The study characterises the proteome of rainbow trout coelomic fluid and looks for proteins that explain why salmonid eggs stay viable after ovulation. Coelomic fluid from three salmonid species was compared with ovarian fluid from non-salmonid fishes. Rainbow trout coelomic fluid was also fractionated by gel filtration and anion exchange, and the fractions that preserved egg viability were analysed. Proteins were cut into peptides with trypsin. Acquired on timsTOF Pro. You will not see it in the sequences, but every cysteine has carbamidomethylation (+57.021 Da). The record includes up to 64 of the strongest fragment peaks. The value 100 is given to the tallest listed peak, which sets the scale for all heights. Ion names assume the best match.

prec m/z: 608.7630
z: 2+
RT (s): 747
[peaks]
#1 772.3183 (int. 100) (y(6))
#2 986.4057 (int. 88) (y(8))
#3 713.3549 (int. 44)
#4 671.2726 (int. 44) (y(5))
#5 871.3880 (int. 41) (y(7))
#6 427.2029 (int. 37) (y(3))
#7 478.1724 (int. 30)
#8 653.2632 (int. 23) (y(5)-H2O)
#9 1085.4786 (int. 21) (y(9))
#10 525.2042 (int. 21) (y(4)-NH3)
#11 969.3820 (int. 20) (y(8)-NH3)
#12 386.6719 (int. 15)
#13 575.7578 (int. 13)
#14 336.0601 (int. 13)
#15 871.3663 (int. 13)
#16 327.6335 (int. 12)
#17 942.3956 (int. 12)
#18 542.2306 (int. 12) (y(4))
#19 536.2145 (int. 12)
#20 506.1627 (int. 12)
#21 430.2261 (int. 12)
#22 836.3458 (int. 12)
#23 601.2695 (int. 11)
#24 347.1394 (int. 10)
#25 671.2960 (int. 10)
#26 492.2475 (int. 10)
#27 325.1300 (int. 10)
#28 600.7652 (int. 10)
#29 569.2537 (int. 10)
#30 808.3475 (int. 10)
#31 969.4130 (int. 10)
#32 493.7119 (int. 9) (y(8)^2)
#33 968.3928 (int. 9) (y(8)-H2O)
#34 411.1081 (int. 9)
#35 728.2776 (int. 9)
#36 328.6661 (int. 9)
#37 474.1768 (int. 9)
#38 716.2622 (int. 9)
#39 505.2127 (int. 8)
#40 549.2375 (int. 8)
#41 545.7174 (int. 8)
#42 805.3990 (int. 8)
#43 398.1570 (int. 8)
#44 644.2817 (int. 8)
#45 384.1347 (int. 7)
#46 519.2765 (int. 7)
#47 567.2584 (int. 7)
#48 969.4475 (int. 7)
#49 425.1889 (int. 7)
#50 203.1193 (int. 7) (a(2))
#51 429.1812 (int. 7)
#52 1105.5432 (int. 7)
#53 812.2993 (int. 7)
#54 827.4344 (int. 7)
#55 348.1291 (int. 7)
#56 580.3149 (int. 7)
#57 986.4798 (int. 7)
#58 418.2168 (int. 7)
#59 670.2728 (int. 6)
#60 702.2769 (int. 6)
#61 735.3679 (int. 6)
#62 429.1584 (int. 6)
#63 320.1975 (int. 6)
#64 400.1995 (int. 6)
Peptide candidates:
#1 MVDVTEDHDR [very high]
Mods: none; Molecular formula: C48H77N15O20S; Theoretical neutral mass: 1215.5190 Da; Precursor error: -6.2 ppm; Share of listed intensity explained: 46%; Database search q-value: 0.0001; Protein: Biliverdin reductase B (blvrb, A0A8C9XM92); Protein positions: 126-135; Observed mass: 1215.511 Da; Order not fixed by the main ion series: H8-R10